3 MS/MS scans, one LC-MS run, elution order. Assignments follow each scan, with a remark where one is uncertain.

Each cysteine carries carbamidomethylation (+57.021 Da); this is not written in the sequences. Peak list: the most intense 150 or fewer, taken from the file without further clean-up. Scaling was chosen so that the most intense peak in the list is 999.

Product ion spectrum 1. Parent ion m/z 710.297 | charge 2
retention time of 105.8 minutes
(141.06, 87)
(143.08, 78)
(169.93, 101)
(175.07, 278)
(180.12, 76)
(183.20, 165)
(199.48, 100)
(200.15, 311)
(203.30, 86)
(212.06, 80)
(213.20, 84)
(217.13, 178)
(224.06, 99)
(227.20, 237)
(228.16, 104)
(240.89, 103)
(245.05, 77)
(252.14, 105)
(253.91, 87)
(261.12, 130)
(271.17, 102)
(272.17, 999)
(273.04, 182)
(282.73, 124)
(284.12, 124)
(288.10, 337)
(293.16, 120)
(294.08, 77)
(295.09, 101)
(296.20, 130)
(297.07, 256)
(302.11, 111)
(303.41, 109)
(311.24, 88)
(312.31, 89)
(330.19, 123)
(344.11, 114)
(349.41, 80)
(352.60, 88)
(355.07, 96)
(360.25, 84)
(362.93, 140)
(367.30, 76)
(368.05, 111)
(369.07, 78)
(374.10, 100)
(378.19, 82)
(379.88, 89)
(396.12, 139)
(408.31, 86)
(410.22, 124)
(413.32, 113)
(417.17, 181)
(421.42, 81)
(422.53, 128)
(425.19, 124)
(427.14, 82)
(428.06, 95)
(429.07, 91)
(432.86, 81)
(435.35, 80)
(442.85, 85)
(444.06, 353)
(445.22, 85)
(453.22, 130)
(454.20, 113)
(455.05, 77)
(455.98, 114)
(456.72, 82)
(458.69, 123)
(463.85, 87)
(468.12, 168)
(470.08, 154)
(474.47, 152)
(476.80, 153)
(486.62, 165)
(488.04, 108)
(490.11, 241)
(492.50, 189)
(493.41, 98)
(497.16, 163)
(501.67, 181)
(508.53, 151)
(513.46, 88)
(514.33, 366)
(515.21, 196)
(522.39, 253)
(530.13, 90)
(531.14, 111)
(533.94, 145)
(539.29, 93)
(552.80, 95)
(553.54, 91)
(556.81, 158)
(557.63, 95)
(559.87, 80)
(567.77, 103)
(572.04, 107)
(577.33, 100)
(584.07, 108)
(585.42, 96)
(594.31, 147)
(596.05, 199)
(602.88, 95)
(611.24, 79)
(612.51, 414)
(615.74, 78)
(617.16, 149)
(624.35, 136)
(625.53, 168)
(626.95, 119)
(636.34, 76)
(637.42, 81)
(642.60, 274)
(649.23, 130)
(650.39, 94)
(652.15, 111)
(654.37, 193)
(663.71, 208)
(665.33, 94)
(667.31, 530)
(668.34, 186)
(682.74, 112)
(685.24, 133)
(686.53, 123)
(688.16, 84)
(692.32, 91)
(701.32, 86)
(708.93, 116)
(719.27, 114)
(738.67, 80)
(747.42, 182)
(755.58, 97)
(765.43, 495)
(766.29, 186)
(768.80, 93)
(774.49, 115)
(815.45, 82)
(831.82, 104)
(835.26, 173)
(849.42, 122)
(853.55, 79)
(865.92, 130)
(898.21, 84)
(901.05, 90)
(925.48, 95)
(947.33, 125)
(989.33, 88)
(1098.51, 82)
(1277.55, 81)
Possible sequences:
- QGSGSGQS(ph)PGHGQR (40%)
Precursor neutral mass: 1418.579 Da
Explained peaks:
175.07 y1
360.25 y3
497.16 y4
330.19 b4
417.17 b5
245.05 a3
302.11 a4
701.32 parent-H2O²⁺

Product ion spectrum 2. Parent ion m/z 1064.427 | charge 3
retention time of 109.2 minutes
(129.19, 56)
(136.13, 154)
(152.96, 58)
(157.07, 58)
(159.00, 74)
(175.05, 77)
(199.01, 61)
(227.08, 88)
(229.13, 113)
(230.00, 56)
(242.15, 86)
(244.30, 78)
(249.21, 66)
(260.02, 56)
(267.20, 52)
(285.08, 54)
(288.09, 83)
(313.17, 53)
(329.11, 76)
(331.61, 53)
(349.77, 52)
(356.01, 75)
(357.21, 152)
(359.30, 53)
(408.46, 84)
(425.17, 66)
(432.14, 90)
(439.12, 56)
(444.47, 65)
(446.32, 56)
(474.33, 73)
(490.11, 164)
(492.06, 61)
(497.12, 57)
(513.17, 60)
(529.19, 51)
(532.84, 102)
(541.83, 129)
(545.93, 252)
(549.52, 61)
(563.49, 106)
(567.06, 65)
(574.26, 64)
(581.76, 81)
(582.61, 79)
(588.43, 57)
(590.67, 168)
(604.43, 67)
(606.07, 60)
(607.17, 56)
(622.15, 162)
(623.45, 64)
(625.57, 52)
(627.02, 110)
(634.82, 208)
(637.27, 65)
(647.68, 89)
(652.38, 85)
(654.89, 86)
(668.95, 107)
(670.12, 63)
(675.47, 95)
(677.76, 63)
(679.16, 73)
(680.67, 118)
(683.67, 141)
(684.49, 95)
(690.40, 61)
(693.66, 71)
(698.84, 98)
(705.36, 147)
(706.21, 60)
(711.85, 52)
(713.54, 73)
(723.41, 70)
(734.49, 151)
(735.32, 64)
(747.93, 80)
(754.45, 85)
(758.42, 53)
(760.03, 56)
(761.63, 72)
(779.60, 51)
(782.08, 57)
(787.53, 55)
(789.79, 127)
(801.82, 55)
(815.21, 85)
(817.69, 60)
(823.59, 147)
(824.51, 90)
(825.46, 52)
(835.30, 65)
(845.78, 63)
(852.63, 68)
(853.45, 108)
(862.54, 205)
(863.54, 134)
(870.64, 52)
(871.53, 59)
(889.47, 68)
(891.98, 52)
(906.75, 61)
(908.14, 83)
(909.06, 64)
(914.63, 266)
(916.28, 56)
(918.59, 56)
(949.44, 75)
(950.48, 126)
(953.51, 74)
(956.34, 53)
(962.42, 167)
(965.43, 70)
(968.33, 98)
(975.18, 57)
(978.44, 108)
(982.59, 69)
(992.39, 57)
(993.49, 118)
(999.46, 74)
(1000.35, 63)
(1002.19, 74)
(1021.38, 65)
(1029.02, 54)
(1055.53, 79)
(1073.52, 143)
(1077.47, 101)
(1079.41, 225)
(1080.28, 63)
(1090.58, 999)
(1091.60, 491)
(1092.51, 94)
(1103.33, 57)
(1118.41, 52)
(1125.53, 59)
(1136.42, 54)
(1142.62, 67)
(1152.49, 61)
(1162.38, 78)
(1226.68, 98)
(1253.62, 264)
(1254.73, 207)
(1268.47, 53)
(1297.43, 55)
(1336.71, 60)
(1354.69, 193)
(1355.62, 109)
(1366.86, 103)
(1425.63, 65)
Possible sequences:
- (ac)-S(ph)DEEHTFET(ph)ADAGSSATYPMQCSALRK (45%)
- (ac)-SDEEHT(ph)FET(ph)ADAGSSATYPMQCSALRK (25%)
- (ac)-S(ph)DEEHTFETADAGSS(ph)ATYPMQCSALRK (10%)
- (ac)-SDEEHT(ph)FETADAGSS(ph)ATYPMQCSALRK (10%)
Precursor neutral mass: 3190.259 Da
Explained peaks, assuming the first:
734.49 y6
862.54 y7
993.49 y8
1090.58 y9
545.93 y9²⁺
1253.62 y10
1354.69 y11
968.33 b7
675.47 b10²⁺
1073.52 y9-NH3
1336.71 y11-H2O
227.08 b2-H3PO4
622.15 b5-H3PO4
1079.41 b8-H2O
590.67 b9-H3PO4²⁺
683.67 b11-H3PO4²⁺
747.93 b13-H3PO4²⁺ or y13-H2O²⁺
136.13 Imm-Y
735.32 y6 M+1
863.54 y7 M+1
1080.28 b8-H2O M+1
1091.60 y9 M+1
1254.73 y10 M+1
1355.62 y11 M+1

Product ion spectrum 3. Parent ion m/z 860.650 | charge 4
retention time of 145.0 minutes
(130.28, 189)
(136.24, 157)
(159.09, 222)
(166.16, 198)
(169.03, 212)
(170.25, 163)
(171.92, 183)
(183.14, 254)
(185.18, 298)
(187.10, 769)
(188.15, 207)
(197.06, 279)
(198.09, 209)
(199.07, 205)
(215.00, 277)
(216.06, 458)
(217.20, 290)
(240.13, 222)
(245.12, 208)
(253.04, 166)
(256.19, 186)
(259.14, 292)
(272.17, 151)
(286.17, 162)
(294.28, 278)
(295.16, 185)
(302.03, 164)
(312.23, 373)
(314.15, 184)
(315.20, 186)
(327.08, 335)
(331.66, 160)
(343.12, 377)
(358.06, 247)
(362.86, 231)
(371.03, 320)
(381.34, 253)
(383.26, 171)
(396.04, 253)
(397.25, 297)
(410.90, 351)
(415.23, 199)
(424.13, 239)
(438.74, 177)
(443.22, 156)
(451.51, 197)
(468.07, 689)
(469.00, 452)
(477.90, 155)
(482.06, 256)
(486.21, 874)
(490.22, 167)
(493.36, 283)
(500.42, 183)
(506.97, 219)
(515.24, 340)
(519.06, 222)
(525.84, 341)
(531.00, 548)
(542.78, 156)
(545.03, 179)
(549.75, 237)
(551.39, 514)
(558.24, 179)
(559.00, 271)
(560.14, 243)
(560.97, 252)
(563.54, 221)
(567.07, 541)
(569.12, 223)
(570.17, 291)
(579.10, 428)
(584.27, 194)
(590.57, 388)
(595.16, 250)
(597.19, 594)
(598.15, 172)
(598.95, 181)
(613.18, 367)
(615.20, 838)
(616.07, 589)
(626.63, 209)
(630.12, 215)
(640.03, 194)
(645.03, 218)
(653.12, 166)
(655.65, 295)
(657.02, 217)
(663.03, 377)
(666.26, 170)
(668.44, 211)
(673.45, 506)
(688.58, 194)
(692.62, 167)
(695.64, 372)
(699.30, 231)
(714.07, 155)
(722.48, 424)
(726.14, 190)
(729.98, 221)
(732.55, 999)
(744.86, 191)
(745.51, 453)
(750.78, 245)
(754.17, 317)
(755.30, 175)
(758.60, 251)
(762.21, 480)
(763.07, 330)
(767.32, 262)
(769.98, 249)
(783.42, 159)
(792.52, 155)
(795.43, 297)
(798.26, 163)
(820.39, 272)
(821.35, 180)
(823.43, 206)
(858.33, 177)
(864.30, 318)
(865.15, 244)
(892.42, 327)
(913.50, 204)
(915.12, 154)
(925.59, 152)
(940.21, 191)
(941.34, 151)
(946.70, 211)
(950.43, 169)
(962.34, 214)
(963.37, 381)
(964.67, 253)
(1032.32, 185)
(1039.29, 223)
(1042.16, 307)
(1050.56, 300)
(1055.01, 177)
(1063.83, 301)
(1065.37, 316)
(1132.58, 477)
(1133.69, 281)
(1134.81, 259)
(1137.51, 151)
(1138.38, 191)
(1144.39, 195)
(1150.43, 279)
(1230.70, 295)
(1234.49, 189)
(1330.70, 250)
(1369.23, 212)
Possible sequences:
- IPAVEYFGGESPVDVQSQVDSSSVS(ph)EDSAVFK (85%)
Matched intensity: 11%
Bond coverage: 9 of 31
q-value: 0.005
Precursor neutral mass: 3438.571 Da
Explained peaks:
294.28 y2
551.39 y5
666.26 y6
795.43 y7
962.34 y8
381.34 b4
673.45 b6
820.39 b7
1150.43 b11
1132.58 b11-H2O
183.14 a2
1050.56 y10-H3PO4 or b20-H2O²⁺
1137.51 y11-H3PO4 or b22-H2O²⁺
136.24 Imm-Y
821.35 b7 M+1
1133.69 b11-H2O M+1

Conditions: The biological source of the sample is Saccharomyces cerevisiae. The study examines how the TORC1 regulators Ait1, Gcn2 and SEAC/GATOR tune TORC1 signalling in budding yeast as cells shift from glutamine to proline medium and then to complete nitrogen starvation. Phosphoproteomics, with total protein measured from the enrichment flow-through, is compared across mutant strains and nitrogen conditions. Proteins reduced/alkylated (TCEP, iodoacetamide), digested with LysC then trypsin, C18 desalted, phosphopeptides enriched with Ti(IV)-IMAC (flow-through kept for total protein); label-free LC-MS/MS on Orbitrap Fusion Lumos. Digestion was done with trypsin. The experiment used Orbitrap Fusion Lumos as its mass spectrometer. Expect fragment mass errors of up to 0.5 m/z.